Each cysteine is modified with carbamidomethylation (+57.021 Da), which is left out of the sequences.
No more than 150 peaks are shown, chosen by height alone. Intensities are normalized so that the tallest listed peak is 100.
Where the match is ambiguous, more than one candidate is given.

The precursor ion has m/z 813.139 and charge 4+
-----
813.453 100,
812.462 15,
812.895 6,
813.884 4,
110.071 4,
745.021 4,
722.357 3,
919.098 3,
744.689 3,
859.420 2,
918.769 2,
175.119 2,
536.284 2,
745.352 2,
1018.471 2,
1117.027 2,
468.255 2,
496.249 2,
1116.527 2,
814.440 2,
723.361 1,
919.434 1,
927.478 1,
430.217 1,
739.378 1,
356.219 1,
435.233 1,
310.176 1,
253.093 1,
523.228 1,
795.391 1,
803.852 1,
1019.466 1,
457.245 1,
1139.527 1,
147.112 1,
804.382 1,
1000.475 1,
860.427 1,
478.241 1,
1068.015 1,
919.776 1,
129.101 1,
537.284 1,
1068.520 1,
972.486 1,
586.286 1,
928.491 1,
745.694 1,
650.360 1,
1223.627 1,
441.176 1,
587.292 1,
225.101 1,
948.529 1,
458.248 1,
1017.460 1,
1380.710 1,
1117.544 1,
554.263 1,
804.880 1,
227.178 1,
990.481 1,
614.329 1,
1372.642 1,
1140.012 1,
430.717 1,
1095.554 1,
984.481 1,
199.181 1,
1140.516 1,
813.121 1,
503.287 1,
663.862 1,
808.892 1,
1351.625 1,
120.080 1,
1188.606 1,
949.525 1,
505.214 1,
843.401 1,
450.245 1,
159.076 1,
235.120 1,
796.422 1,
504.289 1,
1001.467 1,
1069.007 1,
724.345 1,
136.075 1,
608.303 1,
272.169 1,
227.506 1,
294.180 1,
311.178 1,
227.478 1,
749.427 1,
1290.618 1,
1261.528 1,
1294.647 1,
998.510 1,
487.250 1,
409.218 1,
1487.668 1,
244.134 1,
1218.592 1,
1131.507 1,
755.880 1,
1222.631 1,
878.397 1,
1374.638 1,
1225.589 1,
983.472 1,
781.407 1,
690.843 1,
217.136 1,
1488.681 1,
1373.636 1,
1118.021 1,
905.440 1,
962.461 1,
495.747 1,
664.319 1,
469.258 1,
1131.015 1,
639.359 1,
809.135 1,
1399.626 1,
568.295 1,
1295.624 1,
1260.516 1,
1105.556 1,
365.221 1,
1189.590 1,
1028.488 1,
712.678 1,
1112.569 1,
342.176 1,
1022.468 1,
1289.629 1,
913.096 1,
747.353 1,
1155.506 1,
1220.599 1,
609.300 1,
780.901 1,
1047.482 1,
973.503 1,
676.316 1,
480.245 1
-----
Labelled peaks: y1 +R (175.119) | y3 +PY (435.233) | y4 +T (536.284) | y5 +W (722.357) | y6 +H (859.420) | y6²⁺ (430.217) | y7 +I (972.486) | y10 +TSE (1289.629) | y16²⁺ (905.440) | y19²⁺ +PDL (1068.015) | y20²⁺ +P (1116.527) | y20³⁺ (744.689) | y26³⁺ (918.769) | y28⁴⁺ +SH (745.352) | b2 +SA (159.076) | b5 +LSH (496.249) | b11 (1018.471) | b18²⁺ (843.401) | b24²⁺ (1139.527) | y9-NH3²⁺ (586.286) | y11-H2O (1372.642) | b5-H2O (478.241) | b11-H2O (1000.475) | b22-H2O²⁺ (1022.468) | a5 (468.255) | a11 (990.481) | prec-NH3⁴⁺ (808.892) | HP internal (235.120) | ALSH internal (409.218) | PPDLG internal (480.245) | PGGSSH internal (523.228) | immonium H (110.071) | immonium Y (136.075) | y6²⁺ M+1 (430.717) | a5 M+1 (469.258) | y4 M+1 (537.284) | y5 M+1 (723.361) | y20³⁺ M+1 (745.021) | prec-NH3⁴⁺ M+1 (809.135) | y6 M+1 (860.427) | y26³⁺ M+1 (919.098) | y26³⁺ M+2 (919.434) | y26³⁺ M+3 (919.776) | b11 M+1 (1019.466) | y19²⁺ M+1 (1068.520) | y20²⁺ M+1 (1117.027) | y11-H2O M+1 (1373.636) | y11-H2O M+2 (1374.638)
Match: SALSHPGGSSHPPDLGTSSSTTSEIHWTPYR, high
Elemental formula: C140H209N41O49
Monoisotopic mass: 3248.5123 Da
Share of listed intensity explained: 25%
Backbone bonds with an ion: 14 of 30

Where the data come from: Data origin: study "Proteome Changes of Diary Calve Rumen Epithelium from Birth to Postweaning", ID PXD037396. The sample is from Bos taurus. Sample conditions: strain: Holstein; material: rumen epithelium. Digestion: trypsin. Precursors were fragmented using HCD; instrument: Q Exactive HF.